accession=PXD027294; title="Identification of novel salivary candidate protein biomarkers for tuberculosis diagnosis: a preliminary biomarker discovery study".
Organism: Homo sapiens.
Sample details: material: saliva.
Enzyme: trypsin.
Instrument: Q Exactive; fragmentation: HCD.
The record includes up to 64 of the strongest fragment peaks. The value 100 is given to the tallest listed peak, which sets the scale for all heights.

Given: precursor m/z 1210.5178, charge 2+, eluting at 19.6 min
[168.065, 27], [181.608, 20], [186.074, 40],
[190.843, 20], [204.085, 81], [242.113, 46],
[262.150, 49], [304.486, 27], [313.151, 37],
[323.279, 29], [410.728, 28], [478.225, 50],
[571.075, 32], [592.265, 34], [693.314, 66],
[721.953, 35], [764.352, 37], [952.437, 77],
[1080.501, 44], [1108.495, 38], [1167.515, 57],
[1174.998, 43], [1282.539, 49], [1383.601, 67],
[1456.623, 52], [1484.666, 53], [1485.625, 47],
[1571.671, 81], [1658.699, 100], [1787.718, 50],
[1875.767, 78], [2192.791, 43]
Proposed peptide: ASTATNSESSTTS[Formyl]SGASTATNSESR, probability 85%
Modifications: formylation on S13
Monoisotopic mass: 2419.0219 Da
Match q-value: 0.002
Organism: Homo sapiens
Order not shown by the fragments: S2-S7, G15-A16, S17-T18, S22-E23, S24-R25
Fragment matches:
262.150: y2
478.225: y4
592.265: y5
693.314: y6
764.352: y7
952.437: y9
1080.501: y11
1167.515: y12
1282.539: y13
1383.601: y14
1484.666: y15
1571.671: y16
1658.699: y17
1787.718: y18
1174.998: y24++
242.113: b3-H2O
313.151: b4-H2O